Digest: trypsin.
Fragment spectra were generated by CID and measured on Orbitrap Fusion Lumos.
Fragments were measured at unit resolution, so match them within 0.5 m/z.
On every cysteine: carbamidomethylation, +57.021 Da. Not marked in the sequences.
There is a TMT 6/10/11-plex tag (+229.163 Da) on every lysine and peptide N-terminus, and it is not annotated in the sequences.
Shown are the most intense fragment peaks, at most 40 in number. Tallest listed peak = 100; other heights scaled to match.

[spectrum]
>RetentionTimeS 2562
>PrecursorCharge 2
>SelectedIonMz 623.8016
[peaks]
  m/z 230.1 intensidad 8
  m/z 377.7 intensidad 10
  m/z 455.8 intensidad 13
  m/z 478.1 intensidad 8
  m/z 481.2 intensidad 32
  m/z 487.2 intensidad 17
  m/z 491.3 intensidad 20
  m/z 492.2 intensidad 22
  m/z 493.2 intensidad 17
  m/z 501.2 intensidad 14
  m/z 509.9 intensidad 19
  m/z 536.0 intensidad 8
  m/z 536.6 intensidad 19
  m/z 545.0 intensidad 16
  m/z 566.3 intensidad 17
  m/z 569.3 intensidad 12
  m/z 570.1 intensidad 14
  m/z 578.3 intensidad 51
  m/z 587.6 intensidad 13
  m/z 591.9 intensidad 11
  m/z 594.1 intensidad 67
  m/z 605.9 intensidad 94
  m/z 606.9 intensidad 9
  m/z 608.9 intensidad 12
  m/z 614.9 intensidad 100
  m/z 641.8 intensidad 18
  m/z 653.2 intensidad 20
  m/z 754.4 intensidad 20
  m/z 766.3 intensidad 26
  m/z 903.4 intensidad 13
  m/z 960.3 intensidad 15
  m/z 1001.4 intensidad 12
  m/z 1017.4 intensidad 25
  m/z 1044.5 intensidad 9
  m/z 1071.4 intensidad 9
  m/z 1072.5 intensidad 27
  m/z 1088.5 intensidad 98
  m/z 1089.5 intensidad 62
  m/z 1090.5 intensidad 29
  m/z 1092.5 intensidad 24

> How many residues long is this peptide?
It contains 9 residues.

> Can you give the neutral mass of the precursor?
1245.589 Da, the result of (m/z minus 1.00728) times 2.

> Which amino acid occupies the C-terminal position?
R = arginine.

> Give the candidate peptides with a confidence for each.
- GGHLCSCAR - confident, 99%

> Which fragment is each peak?
377.7 b5^2, 481.2 b3, 493.2 y4, 501.2 b7^2, 566.3 a4, 594.1 b4, 614.9 precursor-H2O^2, 653.2 y5, 754.4 b5, 766.3 y6, 903.4 y7, 960.3 y8, 1001.4 b7, 1072.5 b8

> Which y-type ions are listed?
y4, y5, y6, y7 and y8.

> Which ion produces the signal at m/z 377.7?
m/z 377.7 corresponds to b5^2, i.e. the first 5 residues (GGHLC), charge 2+.

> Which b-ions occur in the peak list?
b3, b4, b5, b7 and b8.